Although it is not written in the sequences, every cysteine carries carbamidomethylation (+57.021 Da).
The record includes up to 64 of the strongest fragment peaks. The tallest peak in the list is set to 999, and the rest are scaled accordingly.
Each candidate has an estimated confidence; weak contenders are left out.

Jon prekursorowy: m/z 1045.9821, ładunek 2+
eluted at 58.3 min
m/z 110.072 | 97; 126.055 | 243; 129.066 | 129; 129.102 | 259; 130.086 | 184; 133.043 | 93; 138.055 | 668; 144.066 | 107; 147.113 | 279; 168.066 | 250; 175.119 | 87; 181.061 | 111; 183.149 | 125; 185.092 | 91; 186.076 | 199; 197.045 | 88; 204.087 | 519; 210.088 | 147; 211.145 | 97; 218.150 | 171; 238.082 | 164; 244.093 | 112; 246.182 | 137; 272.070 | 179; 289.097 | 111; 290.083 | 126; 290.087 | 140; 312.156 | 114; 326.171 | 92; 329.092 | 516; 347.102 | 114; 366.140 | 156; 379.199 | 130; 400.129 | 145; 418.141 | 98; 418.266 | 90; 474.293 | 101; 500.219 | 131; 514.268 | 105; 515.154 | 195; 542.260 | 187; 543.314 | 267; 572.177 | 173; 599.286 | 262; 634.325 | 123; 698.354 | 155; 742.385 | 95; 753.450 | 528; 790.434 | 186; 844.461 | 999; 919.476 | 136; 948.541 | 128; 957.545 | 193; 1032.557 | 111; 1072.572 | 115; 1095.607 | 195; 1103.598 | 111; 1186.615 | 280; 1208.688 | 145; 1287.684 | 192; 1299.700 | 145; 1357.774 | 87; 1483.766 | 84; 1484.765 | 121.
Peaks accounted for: y1 +K = 147.113 | y2 +V = 246.182 | y4 +EV = 474.293 | y5 +C = 634.325 | y7 +PL = 844.461 | y8 +I = 957.545 | y9 +D = 1072.572 | y10 +N = 1186.615 | y11 +I = 1299.700 | b2 +EC = 290.083 | b3 +G = 347.102 | b4 +A = 418.141 | y1-H2O = 129.102 | y1-NH3 = 130.086 | y12-H2O = 1483.766 | y12-H2O 2+ = 742.385 | b2-H2O = 272.070 | b3-H2O = 329.092 | b4-H2O = 400.129 | b5-H2O = 515.154 | b6-H2O = 572.177 | GAD internal = 244.093 | CGA internal = 289.097 | DIP internal = 326.171 | PLCE internal = 500.219 | PLCEV internal = 599.286 | PLCEVV internal = 698.354 | imm C(cam) = 133.043 | y12-H2O iso1 = 1484.765
Suggested sequence: ECGADGW[+15.9949]INDIPLCEVVK
Estimated confidence: medium
Not ruled out: nothing close
Neutral mass: 2089.950 Da

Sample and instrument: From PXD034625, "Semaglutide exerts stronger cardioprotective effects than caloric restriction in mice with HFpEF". The sample analysed here came from Mus musculus. For digestion, trypsin was used. Fragmentation was carried out by HCD.